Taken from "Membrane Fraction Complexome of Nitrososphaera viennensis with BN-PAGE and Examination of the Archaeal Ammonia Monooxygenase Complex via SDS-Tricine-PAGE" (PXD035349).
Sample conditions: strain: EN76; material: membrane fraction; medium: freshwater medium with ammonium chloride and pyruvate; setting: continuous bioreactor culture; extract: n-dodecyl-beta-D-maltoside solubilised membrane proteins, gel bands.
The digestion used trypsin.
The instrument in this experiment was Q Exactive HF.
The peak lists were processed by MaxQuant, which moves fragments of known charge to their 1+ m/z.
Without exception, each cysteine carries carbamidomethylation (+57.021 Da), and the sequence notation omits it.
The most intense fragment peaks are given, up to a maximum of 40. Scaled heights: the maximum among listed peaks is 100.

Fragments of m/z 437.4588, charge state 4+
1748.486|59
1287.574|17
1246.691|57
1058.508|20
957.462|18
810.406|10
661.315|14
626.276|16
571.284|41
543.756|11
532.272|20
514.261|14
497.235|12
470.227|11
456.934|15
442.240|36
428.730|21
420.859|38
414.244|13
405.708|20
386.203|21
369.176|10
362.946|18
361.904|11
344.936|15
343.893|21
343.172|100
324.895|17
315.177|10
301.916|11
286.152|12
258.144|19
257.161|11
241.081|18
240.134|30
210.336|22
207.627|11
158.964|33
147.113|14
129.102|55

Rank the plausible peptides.
REGVEKEEEEEQQK
Confidence in the match: 99%

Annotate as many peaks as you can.
343.172: b3; 129.102: y1-H2O; 571.284: b5; 442.240: b4; 386.203: y3-NH3; 405.708: b7-H2O++; 532.272: y4; 258.144: y2-NH3; 957.462: b8; 1287.574: y10-H2O; 661.315: y5; 514.261: y4-H2O; 147.113: y1; 414.244: a4; 286.152: b2; 257.161: y2-H2O; 470.227: b8-H2O++; 543.756: b9++; 810.406: b7-H2O; 315.177: a3

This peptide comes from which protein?
NADH-quinone oxidoreductase subunit J (nuoJ, A0A060HIP7), residues 161 to 174.